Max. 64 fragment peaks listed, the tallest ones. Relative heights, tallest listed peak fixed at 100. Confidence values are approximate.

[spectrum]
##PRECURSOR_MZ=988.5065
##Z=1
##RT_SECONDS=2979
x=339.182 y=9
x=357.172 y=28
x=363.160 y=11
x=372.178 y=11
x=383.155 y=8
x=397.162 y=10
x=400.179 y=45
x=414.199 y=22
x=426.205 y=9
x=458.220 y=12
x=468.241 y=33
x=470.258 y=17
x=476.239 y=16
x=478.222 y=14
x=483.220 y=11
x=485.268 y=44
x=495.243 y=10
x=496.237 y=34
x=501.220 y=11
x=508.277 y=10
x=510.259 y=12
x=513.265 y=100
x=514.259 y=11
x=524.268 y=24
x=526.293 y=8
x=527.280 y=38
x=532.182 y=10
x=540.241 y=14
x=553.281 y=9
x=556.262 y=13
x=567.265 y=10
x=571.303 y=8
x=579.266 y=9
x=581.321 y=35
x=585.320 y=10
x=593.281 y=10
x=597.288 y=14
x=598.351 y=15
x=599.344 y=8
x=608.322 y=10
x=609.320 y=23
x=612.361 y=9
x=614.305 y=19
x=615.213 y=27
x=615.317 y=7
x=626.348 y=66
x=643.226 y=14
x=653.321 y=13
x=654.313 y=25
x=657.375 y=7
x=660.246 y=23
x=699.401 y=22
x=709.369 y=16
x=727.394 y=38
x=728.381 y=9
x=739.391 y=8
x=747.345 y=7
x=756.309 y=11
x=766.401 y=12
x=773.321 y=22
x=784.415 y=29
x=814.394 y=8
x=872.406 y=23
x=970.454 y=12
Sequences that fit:
* GVNELITGW [99%]
Molecular formula: C45H69N11O14; Calculated monoisotopic mass: 987.5025 Da; Share of listed intensity explained: 45%; Bond coverage: 5 of 8; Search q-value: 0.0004; Species: Homo sapiens; Neutral mass: 987.499 Da
Assignments:
363.160: y3
476.239: y4
400.179: b4
513.265: b5
626.348: b6
727.394: b7
784.415: b8
814.394: y7-H2O
383.155: b4-NH3
495.243: b5-H2O
496.237: b5-NH3
609.320: b6-NH3
766.401: b8-H2O
485.268: a5
598.351: a6
699.401: a7
357.172: internal NEL
470.258: internal NELI
599.344: a6 iso1

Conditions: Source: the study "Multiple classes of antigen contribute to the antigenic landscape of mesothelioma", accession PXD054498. The analysed material came from Homo sapiens. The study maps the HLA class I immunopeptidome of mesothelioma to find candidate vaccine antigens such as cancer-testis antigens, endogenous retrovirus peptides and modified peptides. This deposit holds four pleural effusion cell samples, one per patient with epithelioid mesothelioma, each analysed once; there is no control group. Experimental condition: material: pleural effusion cells; clinical group: epithelioid malignant pleural mesothelioma; extract: HLA class I peptides (W6/32 immunoprecipitation). Was there a digestion step? No, the peptides were measured without protease treatment. Which instrument? Bruker Daltonics timsTOF series.